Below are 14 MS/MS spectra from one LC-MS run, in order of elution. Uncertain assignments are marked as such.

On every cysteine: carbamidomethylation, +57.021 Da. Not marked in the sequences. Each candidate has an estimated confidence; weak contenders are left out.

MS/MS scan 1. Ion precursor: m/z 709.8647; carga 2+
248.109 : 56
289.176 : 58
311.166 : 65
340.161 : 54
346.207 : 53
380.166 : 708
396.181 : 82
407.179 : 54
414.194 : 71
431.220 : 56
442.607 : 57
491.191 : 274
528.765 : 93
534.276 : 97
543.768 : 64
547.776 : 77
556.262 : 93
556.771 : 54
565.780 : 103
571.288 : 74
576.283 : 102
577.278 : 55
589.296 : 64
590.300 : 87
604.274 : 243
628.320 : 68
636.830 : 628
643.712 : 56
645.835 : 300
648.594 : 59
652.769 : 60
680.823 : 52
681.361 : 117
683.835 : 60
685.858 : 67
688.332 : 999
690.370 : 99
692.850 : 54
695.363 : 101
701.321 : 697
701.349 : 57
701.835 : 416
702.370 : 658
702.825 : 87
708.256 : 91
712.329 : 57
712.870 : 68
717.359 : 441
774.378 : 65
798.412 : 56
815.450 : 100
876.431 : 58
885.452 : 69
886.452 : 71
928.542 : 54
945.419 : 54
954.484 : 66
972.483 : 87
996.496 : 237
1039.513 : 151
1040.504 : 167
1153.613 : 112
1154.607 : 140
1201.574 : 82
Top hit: GAHQN[Ammonia-loss]IIPASTGAAK (prob. 45%); else GAHQ[Ammonia-loss]NIIPASTGAAK (prob. 30%)
Neutral mass: 1417.715 Da
What each peak is, assuming the first:
mz,ion
346.207,y4
534.276,y6
702.370,y8
815.450,y9
928.542,y10
1153.613,y12
645.835,y13(2+)
681.361,y14(2+)
491.191,b5
604.274,b6
717.359,b7
885.452,b9
972.483,b10
565.780,b12(2+)
1201.574,b13
636.830,b14(2+)
248.109,b3-H2O
954.484,b10-H2O
528.765,b11-NH3(2+)
556.771,b12-H2O(2+)
576.283,a6
701.349,parent-NH3(2+)
414.194,PASTG internal
886.452,b9 iso1
1154.607,y12 iso1

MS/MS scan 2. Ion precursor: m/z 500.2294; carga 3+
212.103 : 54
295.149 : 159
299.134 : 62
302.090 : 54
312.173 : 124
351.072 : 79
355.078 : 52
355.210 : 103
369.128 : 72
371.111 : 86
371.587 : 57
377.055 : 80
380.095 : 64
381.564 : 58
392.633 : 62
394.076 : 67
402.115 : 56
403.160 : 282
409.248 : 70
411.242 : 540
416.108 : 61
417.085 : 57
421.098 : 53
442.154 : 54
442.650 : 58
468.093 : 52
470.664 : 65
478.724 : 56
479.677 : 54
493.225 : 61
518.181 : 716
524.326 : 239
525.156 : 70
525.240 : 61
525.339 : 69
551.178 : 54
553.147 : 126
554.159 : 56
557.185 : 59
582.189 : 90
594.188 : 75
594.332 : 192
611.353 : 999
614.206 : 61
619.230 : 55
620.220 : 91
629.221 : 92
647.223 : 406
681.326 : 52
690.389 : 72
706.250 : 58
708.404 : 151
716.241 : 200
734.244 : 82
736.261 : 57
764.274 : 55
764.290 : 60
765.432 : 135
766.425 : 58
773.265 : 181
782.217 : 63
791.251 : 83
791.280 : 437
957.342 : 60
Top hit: QEYDES[Dehydrated]GPSIVHR (prob. 30%); else QEYDE[Dehydrated]SGPSIVHR (prob. 30%); else QEYD[Dehydrated]ESGPSIVHR (prob. 20%); else QE[Dehydrated]YDESGPSIVHR (prob. 10%)
Neutral mass: 1497.666 Da
What each peak is, assuming the first:
mz,ion
312.173,y2
411.242,y3
524.326,y4
611.353,y5
708.404,y6
765.432,y7
734.244,b6
791.280,b7
295.149,y2-NH3
594.332,y5-NH3
690.389,y6-H2O
403.160,b3-H2O
518.181,b4-H2O
647.223,b5-H2O
716.241,b6-H2O
773.265,b7-H2O
957.342,b9-H2O

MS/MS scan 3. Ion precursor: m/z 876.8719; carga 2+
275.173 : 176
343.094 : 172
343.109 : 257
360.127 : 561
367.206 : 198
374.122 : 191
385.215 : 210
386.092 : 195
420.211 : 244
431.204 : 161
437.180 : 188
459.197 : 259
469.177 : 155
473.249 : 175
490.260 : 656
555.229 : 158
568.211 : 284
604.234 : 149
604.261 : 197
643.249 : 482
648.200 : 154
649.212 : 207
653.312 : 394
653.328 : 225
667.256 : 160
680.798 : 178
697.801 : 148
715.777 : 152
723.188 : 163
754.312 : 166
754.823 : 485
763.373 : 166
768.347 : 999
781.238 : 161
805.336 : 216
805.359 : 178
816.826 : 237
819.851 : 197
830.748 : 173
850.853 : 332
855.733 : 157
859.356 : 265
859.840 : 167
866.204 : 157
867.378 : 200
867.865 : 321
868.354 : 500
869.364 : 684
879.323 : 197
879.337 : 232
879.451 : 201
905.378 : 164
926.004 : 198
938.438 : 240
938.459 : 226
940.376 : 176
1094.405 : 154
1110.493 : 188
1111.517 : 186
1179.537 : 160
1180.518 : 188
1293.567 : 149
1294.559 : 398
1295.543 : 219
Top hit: NMNVN[Ammonia-loss]SGDGIDYSQQK (prob. 55%)
Neutral mass: 1751.729 Da
What each peak is:
mz,ion
275.173,y2
490.260,y4
653.328,y5
768.347,y6
938.459,y8
1110.493,y10
1294.559,y12
819.851,y15(2+)
360.127,b3
459.197,b4
643.249,b6
385.215,y3-H2O
1179.537,y11-H2O
1180.518,y11-NH3
343.109,b3-NH3
431.204,a4
867.865,parent-H2O(2+)
868.354,parent-NH3(2+)

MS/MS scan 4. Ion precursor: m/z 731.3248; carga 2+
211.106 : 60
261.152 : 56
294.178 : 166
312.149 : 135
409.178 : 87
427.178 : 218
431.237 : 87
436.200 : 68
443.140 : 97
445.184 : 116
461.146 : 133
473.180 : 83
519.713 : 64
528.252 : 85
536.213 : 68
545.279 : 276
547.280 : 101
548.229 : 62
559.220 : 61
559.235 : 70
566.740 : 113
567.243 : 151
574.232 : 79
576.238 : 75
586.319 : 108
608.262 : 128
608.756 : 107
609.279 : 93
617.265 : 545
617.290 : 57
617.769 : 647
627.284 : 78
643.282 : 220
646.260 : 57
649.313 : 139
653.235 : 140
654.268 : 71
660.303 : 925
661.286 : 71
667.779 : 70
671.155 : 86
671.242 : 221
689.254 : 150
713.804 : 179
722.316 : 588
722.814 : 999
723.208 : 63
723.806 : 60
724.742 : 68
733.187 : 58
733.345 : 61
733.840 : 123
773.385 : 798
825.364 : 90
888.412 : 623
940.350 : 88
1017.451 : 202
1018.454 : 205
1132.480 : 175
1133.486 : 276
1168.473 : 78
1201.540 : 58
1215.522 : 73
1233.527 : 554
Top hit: EVTDEDLN[Deamidated]NHFK (prob. 98%)
PTMs: deamidation on N8
Neutral mass: 1460.635 Da
What each peak is:
mz,ion
294.178,y2
431.237,y3
545.279,y4
660.303,y5
773.385,y6
888.412,y7
1017.451,y8
1132.480,y9
566.740,y9(2+)
1233.527,y10
617.265,y10(2+)
445.184,b4
574.232,b5
689.254,b6
1168.473,b10
528.252,y4-NH3
643.282,y5-NH3
436.200,y7-NH3(2+)
1215.522,y10-H2O
608.262,y10-H2O(2+)
608.756,y10-NH3(2+)
211.106,b2-H2O
312.149,b3-H2O
427.178,b4-H2O
671.242,b6-H2O
722.316,parent-H2O(2+)
722.814,parent-NH3(2+)
461.146,TDED internal
473.180,DEDL internal
567.243,y9(2+) iso1
617.769,y10(2+) iso1
1018.454,y8 iso1

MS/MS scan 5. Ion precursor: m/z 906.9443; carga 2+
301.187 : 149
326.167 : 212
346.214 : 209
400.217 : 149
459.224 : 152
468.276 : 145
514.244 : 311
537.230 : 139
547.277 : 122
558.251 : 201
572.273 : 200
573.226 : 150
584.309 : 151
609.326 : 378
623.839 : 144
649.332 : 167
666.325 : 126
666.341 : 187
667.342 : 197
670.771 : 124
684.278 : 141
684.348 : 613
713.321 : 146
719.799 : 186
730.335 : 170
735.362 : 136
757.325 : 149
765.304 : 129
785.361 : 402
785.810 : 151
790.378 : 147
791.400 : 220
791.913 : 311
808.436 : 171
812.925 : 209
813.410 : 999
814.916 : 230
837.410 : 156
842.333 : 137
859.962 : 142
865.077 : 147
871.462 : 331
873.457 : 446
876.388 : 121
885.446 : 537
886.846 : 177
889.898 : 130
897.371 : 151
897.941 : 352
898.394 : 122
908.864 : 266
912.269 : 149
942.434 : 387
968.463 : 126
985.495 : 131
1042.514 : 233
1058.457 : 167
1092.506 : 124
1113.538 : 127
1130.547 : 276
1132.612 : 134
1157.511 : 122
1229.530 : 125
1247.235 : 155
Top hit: TSPVEGLSGNPADLEK[Carbamyl]R (prob. 40%)
Neutral mass: 1811.874 Da
What each peak is:
mz,ion
346.214,y2
871.462,y7
985.495,y8
1042.514,y9
514.244,b5
684.348,b7
942.434,b10
968.463,y8-NH3
666.341,b7-H2O
1092.506,b12-H2O
897.941,parent-H2O(2+)

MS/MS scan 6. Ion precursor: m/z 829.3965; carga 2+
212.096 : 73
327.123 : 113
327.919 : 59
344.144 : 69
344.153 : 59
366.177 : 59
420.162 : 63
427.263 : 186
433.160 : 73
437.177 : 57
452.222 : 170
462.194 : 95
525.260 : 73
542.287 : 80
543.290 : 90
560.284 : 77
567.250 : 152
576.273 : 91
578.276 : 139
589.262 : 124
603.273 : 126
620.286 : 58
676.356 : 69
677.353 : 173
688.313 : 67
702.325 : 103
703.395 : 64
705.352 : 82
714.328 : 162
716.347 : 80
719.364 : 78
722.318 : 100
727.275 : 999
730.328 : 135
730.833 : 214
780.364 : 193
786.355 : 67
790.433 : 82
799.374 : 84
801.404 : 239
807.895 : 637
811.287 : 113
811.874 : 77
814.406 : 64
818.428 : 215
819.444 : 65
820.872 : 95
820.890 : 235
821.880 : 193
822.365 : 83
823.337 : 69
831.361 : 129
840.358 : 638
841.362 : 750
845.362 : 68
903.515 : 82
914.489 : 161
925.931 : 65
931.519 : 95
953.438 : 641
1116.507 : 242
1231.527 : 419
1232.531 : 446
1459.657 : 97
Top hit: VVGK[Carbamyl]DYLLCDYNR (prob. 90%)
PTMs: carbamylation on K4
Neutral mass: 1656.778 Da
What each peak is:
mz,ion
452.222,y3
567.250,y4
727.275,y5
840.358,y6
953.438,y7
1116.507,y8
1231.527,y9
1459.657,y11
730.328,y11(2+)
427.263,b4
542.287,b5
705.352,b6
818.428,b7
931.519,b8
823.337,y6-NH3
525.260,b5-NH3
688.313,b6-NH3
801.404,b7-NH3
914.489,b8-NH3
677.353,a6
790.433,a7
903.515,a8
820.890,parent-NH3(2+)
344.153,GK[Carbamyl]D internal
730.833,y11(2+) iso1
1232.531,y9 iso1

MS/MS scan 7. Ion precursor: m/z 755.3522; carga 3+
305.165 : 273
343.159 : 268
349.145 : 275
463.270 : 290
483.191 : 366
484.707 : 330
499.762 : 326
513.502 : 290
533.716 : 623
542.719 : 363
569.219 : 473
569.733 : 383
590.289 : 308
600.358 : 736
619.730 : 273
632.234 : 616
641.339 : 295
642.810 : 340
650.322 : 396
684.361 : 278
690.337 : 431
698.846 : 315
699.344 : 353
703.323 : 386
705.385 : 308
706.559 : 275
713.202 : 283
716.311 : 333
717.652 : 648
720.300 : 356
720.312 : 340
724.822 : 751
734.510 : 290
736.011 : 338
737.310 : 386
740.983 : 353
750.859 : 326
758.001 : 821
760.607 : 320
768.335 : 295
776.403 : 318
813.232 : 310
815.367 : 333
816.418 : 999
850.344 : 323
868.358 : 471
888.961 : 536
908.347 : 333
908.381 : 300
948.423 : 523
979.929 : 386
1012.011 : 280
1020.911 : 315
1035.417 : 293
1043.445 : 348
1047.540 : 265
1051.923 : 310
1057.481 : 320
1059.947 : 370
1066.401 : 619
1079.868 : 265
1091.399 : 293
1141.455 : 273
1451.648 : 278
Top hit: unidentified
Neutral mass: 2263.035 Da

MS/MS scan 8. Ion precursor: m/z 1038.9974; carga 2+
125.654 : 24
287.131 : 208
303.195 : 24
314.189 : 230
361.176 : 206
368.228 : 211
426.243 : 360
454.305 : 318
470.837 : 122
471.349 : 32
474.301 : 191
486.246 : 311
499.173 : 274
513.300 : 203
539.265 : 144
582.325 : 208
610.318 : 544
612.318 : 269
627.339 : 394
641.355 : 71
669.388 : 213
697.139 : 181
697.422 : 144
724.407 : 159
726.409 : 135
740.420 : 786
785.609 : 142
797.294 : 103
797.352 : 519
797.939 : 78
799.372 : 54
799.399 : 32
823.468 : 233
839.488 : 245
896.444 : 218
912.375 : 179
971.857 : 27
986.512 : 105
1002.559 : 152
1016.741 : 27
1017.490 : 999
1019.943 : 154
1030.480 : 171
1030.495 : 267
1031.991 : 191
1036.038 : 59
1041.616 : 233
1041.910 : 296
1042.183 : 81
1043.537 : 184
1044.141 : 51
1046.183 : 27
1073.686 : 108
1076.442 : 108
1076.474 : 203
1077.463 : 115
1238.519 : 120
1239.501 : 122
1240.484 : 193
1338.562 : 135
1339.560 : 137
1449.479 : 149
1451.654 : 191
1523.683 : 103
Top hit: [Carbamyl]-DKLVGAIVYYDGQHNDAR (prob. 20%); else DK[Carbamyl]LVGAIVYYDGQHNDAR (prob. 15%)
Neutral mass: 2075.980 Da
What each peak is, assuming the first:
mz,ion
361.176,y3
797.352,y7
912.375,y8
1238.519,y10
287.131,b2
627.339,b6
740.420,b7
839.488,b8
1002.559,b9
539.265,b5-NH3
610.318,b6-NH3
1030.495,parent-NH3(2+)
499.173,YYDG internal

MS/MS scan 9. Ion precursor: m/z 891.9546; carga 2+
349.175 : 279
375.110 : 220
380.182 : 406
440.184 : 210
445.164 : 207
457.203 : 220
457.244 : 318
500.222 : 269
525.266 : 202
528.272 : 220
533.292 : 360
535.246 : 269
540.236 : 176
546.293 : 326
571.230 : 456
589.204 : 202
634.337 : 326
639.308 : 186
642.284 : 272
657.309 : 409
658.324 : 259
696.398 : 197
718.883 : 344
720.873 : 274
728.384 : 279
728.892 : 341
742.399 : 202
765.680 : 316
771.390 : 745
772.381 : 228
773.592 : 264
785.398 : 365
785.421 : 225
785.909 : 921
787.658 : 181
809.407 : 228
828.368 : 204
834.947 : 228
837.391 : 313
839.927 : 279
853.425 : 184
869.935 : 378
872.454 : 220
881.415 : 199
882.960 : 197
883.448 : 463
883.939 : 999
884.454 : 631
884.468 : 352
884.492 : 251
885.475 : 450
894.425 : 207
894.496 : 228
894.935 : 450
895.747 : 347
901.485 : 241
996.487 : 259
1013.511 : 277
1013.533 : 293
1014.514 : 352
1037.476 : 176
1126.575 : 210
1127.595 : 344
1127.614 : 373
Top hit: NVNQ[Deamidated]SLLELHTLASDK (prob. 70%); else NVN[Deamidated]QSLLELHTLASDK (prob. 25%)
Neutral mass: 1781.895 Da
What each peak is, assuming the first:
mz,ion
349.175,y3
533.292,y5
634.337,y6
771.390,y7
884.492,y8
1013.533,y9
728.384,y13(2+)
785.398,y14(2+)
834.947,y15(2+)
457.203,b4
657.309,b6
996.487,y9-NH3
440.184,b4-NH3
639.308,b6-H2O
882.960,parent-H2O(2+)
883.448,parent-NH3(2+)
728.892,y13(2+) iso1

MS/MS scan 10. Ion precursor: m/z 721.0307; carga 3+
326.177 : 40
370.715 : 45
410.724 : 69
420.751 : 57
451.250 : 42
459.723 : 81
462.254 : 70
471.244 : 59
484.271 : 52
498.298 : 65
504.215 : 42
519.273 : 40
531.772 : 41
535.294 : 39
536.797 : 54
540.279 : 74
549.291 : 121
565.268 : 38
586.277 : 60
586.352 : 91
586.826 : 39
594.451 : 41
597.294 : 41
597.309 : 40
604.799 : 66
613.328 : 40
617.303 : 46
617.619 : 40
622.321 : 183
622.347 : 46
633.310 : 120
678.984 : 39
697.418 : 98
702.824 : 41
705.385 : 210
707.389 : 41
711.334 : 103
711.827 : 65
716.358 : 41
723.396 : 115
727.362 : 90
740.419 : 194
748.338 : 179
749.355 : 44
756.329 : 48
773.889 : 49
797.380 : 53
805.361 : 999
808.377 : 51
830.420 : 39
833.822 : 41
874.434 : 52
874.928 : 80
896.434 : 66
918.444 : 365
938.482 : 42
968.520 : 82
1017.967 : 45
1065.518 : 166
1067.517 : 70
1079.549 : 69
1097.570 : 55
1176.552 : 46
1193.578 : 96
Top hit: ELKPTK[Carbamyl]PMQFLGDEETVR (prob. 45%); else [Carbamyl]-ELKPTKPMQFLGDEETVR (prob. 35%); else ELK[Carbamyl]PTKPMQFLGDEETVR (prob. 10%)
Neutral mass: 2160.070 Da
What each peak is, assuming the first:
mz,ion
633.310,y5
748.338,y6
805.361,y7
918.444,y8
459.723,y8(2+)
1065.518,y9
1193.578,y10
597.294,y10(2+)
711.334,y12(2+)
740.419,b6
370.715,b6(2+)
968.520,b8
622.321,b10(2+)
707.389,b12(2+)
1176.552,y10-NH3
702.824,y12-NH3(2+)
451.250,b4-NH3
723.396,b6-NH3
410.724,b7-NH3(2+)
1079.549,b9-NH3
540.279,b9-NH3(2+)
613.328,b10-H2O(2+)
498.298,KPTK[Carbamyl] internal
617.303,PMQFL internal

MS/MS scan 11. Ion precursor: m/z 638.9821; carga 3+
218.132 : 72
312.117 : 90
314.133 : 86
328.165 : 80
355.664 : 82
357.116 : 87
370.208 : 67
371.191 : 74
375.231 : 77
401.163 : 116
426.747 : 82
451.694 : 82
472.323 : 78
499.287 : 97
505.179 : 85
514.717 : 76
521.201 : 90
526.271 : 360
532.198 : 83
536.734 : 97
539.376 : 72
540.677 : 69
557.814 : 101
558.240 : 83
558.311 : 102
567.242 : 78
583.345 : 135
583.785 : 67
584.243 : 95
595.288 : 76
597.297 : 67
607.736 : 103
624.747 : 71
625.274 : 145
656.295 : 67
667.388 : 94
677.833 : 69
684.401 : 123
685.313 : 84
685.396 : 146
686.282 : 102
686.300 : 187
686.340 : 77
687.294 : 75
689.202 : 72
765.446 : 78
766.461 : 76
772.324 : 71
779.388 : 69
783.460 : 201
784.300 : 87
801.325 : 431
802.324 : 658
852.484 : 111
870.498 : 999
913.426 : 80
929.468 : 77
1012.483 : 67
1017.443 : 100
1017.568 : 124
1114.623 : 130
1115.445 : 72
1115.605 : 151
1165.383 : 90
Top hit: RPSANCDPFSVTE[Dehydrated]ALIR (prob. 60%); else RPSANCDPFSVT[Dehydrated]EALIR (prob. 25%)
Neutral mass: 1913.924 Da
What each peak is, assuming the first:
mz,ion
472.323,y4
583.345,y5
684.401,y6
783.460,y7
870.498,y8
1017.568,y9
1114.623,y10
557.814,y10(2+)
526.271,b5
686.300,b6
801.325,b7
401.163,b7(2+)
852.484,y8-H2O
426.747,y8-H2O(2+)
686.340,y12-H2O(2+)
784.300,b7-NH3
514.717,b9-NH3(2+)
1115.445,b10-NH3
558.311,y10(2+) iso1

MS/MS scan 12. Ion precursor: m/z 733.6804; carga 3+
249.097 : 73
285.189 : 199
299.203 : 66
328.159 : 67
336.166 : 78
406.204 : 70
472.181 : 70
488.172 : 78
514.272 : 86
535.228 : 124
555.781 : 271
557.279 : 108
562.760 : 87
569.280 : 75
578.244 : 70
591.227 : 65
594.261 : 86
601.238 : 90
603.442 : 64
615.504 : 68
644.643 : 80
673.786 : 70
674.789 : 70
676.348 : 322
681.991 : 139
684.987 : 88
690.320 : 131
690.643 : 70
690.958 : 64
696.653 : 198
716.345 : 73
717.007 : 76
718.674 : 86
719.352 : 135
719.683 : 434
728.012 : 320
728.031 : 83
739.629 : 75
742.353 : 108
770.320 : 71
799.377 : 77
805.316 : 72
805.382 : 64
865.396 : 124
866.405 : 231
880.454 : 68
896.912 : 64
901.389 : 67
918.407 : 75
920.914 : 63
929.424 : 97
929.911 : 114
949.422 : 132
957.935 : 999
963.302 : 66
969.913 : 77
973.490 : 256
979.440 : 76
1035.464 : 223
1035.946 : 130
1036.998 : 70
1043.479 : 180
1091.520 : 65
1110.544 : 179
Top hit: LK[Carbamyl]GEMMDLQHGSLFFSTSK (prob. 40%)
Neutral mass: 2198.019 Da
What each peak is:
mz,ion
569.280,y5
716.345,y6
973.490,y9
1110.544,y10
555.781,y10(2+)
676.348,y12(2+)
799.377,y14(2+)
929.424,y16(2+)
957.935,y17(2+)
1043.479,y18(2+)
285.189,b2
742.353,b13(2+)
920.914,y16-NH3(2+)
949.422,y17-NH3(2+)
728.012,parent-NH3(3+)

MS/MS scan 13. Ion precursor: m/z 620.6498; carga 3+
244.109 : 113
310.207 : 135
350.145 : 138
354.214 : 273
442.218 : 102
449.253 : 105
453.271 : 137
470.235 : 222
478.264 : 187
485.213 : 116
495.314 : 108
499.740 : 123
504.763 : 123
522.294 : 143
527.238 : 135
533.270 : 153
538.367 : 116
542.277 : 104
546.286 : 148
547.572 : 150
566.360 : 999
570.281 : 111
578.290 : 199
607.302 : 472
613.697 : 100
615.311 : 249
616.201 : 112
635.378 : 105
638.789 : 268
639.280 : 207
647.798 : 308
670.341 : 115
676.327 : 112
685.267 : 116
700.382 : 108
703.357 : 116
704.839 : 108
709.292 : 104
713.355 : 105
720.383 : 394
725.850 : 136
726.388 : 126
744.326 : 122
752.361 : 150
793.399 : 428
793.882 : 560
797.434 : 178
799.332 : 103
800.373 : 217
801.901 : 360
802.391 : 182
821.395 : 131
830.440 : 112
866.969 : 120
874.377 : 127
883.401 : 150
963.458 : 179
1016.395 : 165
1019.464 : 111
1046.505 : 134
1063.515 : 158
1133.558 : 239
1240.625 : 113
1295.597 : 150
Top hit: AGKPVICATQ[Ammonia-loss]MLESMIK (prob. 70%)
Neutral mass: 1858.928 Da
What each peak is:
mz,ion
478.264,y4
607.302,y5
720.383,y6
1063.515,y9
647.798,y11(2+)
802.391,y14(2+)
354.214,b4
453.271,b5
566.360,b6
726.388,b7
797.434,b8
703.357,y6-NH3
1046.505,y9-NH3
638.789,y11-H2O(2+)
639.280,y11-NH3(2+)
793.399,y14-H2O(2+)
793.882,y14-NH3(2+)
538.367,a6
310.207,PVI internal
470.235,PVIC internal

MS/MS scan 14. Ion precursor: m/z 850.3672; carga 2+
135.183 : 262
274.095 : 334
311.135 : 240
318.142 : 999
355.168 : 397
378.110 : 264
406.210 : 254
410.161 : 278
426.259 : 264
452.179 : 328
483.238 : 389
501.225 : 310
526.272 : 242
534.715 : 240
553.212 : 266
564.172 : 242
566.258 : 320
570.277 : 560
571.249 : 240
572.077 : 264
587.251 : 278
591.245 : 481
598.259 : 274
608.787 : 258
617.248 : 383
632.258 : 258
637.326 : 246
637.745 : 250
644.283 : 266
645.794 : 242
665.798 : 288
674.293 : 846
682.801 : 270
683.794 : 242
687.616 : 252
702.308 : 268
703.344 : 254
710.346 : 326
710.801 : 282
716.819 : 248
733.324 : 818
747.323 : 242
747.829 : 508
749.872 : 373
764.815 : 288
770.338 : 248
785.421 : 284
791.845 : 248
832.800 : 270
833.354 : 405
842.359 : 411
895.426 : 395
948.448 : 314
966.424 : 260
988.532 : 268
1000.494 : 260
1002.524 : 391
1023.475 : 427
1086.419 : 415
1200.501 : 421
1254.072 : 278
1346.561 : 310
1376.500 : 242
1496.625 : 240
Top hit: GEMMDLQHGSLFFST (prob. 85%)
PTMs: none
Neutral mass: 1698.720 Da
What each peak is:
mz,ion
501.225,y4
895.426,y8
1023.475,y9
564.172,b5
1086.419,b10
1346.561,b12
747.323,b13(2+)
682.801,y12-H2O(2+)
1496.625,y13-NH3
534.715,b10-H2O(2+)
591.245,b11-H2O(2+)

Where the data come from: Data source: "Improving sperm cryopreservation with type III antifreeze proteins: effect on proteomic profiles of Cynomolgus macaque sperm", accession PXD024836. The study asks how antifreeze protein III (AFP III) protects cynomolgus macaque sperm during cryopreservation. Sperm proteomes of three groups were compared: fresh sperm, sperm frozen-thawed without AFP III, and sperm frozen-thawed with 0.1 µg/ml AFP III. The sample: organism: Macaca fascicularis; material: sperm. Digested with trypsin. Data were collected on timsTOF Pro.